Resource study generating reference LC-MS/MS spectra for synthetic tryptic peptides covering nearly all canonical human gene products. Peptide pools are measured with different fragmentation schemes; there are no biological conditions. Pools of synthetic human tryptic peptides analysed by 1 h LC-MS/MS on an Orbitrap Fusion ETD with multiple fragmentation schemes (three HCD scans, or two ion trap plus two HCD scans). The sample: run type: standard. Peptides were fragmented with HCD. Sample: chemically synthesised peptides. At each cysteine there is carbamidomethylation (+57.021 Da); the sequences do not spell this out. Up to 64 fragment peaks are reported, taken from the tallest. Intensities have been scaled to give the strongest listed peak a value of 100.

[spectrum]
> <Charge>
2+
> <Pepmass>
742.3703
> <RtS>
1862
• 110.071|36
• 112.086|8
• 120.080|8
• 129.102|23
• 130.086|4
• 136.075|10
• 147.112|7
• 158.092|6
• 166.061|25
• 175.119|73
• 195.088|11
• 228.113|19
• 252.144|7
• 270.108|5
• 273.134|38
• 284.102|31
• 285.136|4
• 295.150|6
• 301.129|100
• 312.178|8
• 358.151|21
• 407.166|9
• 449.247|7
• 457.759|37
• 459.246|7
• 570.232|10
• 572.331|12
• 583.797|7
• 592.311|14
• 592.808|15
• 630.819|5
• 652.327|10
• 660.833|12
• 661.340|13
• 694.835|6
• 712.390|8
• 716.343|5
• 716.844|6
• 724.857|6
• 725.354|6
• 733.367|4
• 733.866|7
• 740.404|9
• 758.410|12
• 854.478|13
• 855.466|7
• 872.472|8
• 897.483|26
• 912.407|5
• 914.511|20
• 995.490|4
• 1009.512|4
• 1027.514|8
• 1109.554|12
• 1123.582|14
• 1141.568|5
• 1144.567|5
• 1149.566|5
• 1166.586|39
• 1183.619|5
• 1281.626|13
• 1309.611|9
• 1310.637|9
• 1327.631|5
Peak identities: 301.129 is b2; 175.119 is y1; 1166.586 is y9-NH3; 273.134 is a2; 457.759 is y6++; 110.071 is immonium H; 897.483 is y6-NH3; 358.151 is b3; 914.511 is y6; 592.808 is y9++ M+1; 592.311 is y9++; 1281.626 is a10; 661.340 is y10++ M+1; 1109.554 is y8-NH3; 660.833 is y10++; 572.331 is y4; 195.088 is int. HG; 136.075 is immonium Y; 652.327 is y10-NH3++; 570.232 is b5; 1309.611 is b10; 407.166 is int. HGPD; 312.178 is y2; 112.086 is immonium R-NH3; 120.080 is immonium F; 459.246 is y3; 583.797 is y9-NH3++; 733.866 is prec-NH3++; 449.247 is y6-NH3++; 158.092 is y1-NH3; 295.150 is y2-NH3; 1183.619 is y9; 270.108 is int. GPD; 912.407 is b7; 733.367 is prec-H2O++; 285.136 is int. FH
Peptide call: YHGPDWRIFHR
Match probability: 0.99
Lower-ranked matches: -
Formula: C70H94N22O15
Calculated mass: 1482.7269 Da
Error: -0.6 ppm
Bonds covered: 8 of 10
Measured neutral mass: 1482.726 Da